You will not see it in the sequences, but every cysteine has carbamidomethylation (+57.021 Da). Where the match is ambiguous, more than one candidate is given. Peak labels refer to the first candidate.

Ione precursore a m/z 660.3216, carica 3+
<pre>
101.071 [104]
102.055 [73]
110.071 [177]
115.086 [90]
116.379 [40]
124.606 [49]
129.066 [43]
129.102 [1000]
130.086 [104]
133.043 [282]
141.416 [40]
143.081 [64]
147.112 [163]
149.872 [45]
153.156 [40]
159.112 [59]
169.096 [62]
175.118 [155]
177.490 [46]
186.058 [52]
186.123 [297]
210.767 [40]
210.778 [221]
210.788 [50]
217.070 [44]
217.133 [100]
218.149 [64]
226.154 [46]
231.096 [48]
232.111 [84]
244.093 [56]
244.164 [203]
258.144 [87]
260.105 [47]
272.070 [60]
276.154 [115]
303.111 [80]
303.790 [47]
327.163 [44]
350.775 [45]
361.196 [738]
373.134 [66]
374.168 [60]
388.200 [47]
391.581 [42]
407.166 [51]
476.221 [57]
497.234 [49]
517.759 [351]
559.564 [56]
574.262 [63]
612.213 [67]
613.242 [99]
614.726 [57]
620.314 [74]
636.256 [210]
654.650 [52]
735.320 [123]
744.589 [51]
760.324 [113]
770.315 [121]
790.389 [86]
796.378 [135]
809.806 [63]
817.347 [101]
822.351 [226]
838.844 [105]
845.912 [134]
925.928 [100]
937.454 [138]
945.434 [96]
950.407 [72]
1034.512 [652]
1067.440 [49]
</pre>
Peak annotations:
y1 +K: 147.112
y2 +E: 276.154
y7: 790.389
y8 +F: 937.454
y9 +P: 1034.512
y9++: 517.759
y15++: 796.378
y16++ +V: 845.912
y17++ +C: 925.928
b3 +KCV: 388.200
b5 +GE: 574.262
b7 +GE: 760.324
b8 +G: 817.347
b9 +K: 945.434
y1-H2O: 129.102
y1-NH3: 130.086
y2-H2O: 258.144
p-NH3+++: 654.650
internal-GEG: 244.093
internal-GEGE: 373.134
internal-PFE: 374.168
imm. Q: 101.071
imm. E: 102.055
imm. C(cam): 133.043
Hits:
1. KCVGEGEGKPFEGTQVEK [confident]
Mods: only the fixed ones
Elemental formula: C84H135N23O30S
Calculated mass: 1977.9466 Da
Matched intensity: 47%
Bonds covered: 11 of 17
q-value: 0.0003
Measured neutral mass: 1977.943 Da
Stretches of unproven order: G4-E5, G6-E7, E12-V16

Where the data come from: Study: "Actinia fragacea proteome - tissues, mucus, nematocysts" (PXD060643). Organism: Actinia fragacea. Conditions of this sample: extract: SDT buffer protein extract, trypsin digest. Proteins were cut into peptides with trypsin. For these measurements the instrument was Q Exactive HF and fragmentation was done by HCD.